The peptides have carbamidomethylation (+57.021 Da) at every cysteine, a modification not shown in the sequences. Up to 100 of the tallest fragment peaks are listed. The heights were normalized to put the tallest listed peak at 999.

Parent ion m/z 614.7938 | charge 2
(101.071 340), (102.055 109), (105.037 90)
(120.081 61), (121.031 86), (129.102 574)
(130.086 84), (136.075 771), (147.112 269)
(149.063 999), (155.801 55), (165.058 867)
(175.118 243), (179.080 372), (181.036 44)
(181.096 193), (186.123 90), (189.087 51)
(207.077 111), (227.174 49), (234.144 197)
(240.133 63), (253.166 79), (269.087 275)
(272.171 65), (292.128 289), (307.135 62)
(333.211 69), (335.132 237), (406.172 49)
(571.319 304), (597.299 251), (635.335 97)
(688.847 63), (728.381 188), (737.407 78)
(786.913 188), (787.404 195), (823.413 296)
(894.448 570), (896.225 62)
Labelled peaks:
mz,ion
147.11,y1
234.14,y2
333.21,y3
635.34,y6
823.41,y8
894.45,y9
207.08,b1
335.13,b2
406.17,b3
129.10,y1-H2O
130.09,y1-NH3
179.08,a1
307.14,a2
101.07,Imm-Q
136.08,Imm-Y
Top hit: [+43.0058]-YQASTSNTVSK
Chance of being right: 90%
Mods: carbamylation on the N-terminus
Error: -0.1 ppm
Bond coverage: 7 of 10
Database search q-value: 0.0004
Species: Homo sapiens

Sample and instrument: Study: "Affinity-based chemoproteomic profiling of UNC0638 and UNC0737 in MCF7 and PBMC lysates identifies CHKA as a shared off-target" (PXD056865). The origin of the sample is Homo sapiens. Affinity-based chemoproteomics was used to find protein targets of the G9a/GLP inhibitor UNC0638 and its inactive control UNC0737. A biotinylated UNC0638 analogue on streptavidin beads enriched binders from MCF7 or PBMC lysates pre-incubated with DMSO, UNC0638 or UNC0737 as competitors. Sample details: strain: peripheral blood mononuclear cells; material: whole cell lysate; extract: affinity pull-down on immobilised UNC0965 (biotinylated UNC0638). Enzyme used for proteolysis: trypsin. Instrument | Q Exactive. Peaks come from MaxQuant's processed lists, in which most multiply charged fragments are given as 1+.